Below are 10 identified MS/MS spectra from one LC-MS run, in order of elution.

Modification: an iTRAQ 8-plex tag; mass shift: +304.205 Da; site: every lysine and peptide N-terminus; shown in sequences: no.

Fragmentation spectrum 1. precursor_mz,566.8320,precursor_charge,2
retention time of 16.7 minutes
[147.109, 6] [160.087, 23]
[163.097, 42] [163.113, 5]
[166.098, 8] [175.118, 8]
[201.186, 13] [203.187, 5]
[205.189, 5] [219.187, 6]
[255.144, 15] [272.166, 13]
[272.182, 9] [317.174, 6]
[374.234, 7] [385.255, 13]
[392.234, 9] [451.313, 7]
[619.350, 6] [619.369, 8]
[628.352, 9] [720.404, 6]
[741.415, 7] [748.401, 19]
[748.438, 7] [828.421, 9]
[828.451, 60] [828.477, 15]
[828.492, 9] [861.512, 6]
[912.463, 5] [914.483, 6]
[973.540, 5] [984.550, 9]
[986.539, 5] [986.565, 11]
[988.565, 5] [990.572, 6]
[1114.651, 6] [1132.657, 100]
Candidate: SLNEIPR
Reliability: 0.99
Order not shown by the fragments: none
Annotation:
ion	m/z
y1	175.118
y2-NH3	255.144
y3	385.255
b3	619.369
y5	628.352
y6	741.415
b4	748.401
b5	861.512
parent	1132.657

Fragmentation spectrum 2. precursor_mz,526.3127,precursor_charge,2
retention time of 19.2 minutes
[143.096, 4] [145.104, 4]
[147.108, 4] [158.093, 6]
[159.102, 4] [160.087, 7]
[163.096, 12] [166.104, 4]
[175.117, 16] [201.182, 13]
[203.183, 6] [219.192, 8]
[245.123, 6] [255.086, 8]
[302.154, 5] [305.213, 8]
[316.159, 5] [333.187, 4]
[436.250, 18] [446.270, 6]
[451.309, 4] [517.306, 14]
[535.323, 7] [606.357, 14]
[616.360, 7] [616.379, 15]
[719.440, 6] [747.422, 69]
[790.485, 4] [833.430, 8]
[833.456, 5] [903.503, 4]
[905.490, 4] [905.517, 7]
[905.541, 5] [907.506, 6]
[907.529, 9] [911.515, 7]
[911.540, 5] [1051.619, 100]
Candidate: MVALASR
Reliability: 0.99
Order not shown by the fragments: none
Annotation:
ion	m/z
y1-NH3	158.093
y1	175.117
y2-NH3	245.123
tag ion	305.213
y3-NH3	316.159
y3	333.187
b1	436.250
y4	446.270
y5	517.306
b2	535.323
b3	606.357
y6	616.379
b4	719.440
b5	790.485
parent	1051.619

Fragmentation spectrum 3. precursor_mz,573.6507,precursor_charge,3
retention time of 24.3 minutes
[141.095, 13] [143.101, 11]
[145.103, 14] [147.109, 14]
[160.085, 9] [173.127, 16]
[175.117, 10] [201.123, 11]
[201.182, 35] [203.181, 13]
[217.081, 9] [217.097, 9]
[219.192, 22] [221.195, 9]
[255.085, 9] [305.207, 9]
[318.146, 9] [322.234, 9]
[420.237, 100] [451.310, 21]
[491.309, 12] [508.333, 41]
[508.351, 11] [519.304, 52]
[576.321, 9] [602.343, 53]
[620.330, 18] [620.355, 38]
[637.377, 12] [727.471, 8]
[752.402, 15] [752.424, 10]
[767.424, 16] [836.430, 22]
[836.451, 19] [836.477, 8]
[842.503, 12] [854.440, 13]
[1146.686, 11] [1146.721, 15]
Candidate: DVTFSLDEGK
Reliability: 0.99
Order not shown by the fragments: none
Annotation:
ion	m/z
internal VT-CO	173.127
internal VT	201.123
b1	420.237
y1	451.310
a2	491.309
y2	508.333
b2	519.304
b3-H2O	602.343
b3	620.355
y3	637.377
y4	752.402
b4	767.424
b5-H2O	836.451
b5	854.440

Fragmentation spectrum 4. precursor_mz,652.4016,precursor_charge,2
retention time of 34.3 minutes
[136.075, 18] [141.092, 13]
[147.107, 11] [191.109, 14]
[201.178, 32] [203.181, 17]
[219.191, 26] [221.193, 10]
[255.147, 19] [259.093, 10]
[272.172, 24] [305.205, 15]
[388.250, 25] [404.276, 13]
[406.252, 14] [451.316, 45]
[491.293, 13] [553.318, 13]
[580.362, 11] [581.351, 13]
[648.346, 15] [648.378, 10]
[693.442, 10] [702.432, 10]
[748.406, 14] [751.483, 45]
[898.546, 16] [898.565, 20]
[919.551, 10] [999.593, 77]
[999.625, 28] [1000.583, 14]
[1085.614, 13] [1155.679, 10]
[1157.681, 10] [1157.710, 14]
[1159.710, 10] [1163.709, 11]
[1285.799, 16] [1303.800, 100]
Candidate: TFPVGLLPR
Reliability: 0.99
Order not shown by the fragments: P3-L6, P8-R9
Annotation:
ion	m/z
y2-NH3	255.147
y2	272.172
b2	553.318
y7	751.483
y8	898.546
b6	919.551
parent	1303.800

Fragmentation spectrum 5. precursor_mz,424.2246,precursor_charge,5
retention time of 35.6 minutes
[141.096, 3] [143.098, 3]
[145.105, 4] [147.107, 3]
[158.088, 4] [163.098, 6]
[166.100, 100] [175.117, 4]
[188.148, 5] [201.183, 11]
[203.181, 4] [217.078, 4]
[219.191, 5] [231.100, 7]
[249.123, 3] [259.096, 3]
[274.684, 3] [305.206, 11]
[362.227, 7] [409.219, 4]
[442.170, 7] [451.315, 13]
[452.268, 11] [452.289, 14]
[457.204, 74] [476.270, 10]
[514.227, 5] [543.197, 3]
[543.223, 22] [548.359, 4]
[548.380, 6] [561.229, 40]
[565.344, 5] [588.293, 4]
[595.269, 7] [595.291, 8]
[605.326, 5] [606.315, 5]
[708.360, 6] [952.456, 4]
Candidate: GNEMTDVLEEFPK
Reliability: 0.90
Order not shown by the fragments: M4-F11
Annotation:
ion	m/z
y2(2+)	274.684
b1	362.227
y1	451.315
b2	476.270
y2	548.380
b3-NH3	588.293
b3	605.326

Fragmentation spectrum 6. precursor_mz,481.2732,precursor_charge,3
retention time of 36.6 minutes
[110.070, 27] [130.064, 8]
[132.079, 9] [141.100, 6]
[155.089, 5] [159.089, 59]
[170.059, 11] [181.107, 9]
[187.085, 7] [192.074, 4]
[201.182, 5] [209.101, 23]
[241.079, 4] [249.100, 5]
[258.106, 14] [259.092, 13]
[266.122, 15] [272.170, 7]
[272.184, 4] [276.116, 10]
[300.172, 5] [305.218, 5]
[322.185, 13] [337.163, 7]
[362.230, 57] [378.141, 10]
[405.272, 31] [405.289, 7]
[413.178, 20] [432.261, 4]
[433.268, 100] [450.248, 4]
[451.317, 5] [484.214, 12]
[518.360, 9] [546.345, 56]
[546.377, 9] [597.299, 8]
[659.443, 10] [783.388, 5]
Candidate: GALLWLAHQE
Reliability: 0.99
Order not shown by the fragments: Q9-E10
Annotation:
ion	m/z
H immonium	110.070
W immonium	159.089
internal AH-CO	181.107
internal AH	209.101
y2-H2O	258.106
y2-NH3	259.092
internal HQ	266.122
y2	276.116
internal LW	300.172
internal LAH	322.185
internal AHQ	337.163
b1	362.230
a2	405.272
y3	413.178
b2	433.268
internal LAHQ	450.248
y4	484.214
a3	518.360
b3	546.345
y5	597.299
b4	659.443
y6	783.388

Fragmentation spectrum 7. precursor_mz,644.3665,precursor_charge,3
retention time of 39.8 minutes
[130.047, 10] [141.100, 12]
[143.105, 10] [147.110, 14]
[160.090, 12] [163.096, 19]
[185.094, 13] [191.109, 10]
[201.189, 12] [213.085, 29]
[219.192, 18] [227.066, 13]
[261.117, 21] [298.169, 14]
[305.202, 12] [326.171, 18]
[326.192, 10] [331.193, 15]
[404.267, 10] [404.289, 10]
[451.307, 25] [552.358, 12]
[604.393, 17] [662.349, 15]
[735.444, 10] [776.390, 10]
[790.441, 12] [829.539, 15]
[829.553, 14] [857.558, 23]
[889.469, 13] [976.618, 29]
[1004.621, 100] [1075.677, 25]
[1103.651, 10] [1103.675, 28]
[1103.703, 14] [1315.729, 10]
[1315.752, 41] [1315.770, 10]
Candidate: VLSMPPIINSEITGR
Reliability: 0.90
Order not shown by the fragments: L2-S3, P5-I7, S10-R15
Annotation:
ion	m/z
b1	404.289
b3	604.393
y6	662.349
b4	735.444
y7	776.390
y8	889.469

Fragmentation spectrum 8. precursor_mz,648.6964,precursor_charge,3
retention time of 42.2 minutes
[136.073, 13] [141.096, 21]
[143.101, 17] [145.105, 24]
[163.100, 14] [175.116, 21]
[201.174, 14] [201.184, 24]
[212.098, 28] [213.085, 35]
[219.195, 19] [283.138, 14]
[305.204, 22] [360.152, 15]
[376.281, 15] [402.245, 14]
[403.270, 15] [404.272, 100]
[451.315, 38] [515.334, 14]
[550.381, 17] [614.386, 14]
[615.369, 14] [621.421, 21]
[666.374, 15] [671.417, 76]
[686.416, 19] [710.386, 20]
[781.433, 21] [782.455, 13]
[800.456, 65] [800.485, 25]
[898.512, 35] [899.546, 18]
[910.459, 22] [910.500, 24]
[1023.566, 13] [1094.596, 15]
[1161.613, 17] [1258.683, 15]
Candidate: VPNAPDFVEGVINLR
Reliability: 0.99
Order not shown by the fragments: V1-N3, D6-F7, G10-V11, N13-L14
Annotation:
ion	m/z
y1	175.116
internal PNA	283.138
internal PDF	360.152
a1	376.281
y3	402.245
y4	515.334
b3	615.369
y6	671.417
b4	686.416
y7-H2O	782.455
y7	800.456
y8	899.546
y10	1161.613
y11	1258.683

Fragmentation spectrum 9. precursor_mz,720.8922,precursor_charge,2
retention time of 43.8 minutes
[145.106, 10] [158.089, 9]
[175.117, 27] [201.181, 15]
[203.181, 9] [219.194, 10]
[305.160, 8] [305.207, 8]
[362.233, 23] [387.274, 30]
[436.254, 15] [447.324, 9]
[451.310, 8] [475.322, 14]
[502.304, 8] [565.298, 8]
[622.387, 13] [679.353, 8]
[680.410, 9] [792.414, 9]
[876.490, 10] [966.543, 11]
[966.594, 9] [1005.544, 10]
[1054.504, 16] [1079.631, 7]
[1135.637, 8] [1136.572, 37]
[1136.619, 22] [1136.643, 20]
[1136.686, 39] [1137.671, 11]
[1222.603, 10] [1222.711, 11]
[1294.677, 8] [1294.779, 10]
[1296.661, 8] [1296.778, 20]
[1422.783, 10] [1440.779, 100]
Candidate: MENLFDLVR
Reliability: 0.99
Order not shown by the fragments: N3-L4, L7-V8
Annotation:
ion	m/z
y1	175.117
y3	387.274
b1	436.254
y4	502.304
b2	565.298
b4	792.414
y7	876.490
y8	1005.544
b6	1054.504
parent	1440.779

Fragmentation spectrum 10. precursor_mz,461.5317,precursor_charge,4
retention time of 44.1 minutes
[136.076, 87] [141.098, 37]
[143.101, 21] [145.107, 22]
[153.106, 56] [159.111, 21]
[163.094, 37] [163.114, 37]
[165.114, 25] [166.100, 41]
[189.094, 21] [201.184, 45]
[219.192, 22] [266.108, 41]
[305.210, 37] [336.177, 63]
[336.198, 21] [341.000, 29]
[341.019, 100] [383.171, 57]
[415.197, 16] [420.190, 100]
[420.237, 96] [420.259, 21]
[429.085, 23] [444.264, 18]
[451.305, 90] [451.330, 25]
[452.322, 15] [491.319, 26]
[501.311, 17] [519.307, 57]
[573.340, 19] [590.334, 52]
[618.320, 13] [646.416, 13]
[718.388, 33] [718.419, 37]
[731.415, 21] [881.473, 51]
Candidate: DVAQYLVSVLK
Reliability: 0.90
Order not shown by the fragments: Q4-Y5, L6-K11
Annotation:
ion	m/z
Y immonium	136.076
tag ion	305.210
b1	420.237
a2	491.319
b2	519.307
b3	590.334
b5	881.473

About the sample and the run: The sample material stems from Thermococcus eurythermalis. The sample: strain: A501; material: cells; medium: Thermococcales rich medium; genome: CP008887-CP008888. Peptides were generated by digestion with trypsin. Measurements were performed with TripleTOF 5600 as the instrument.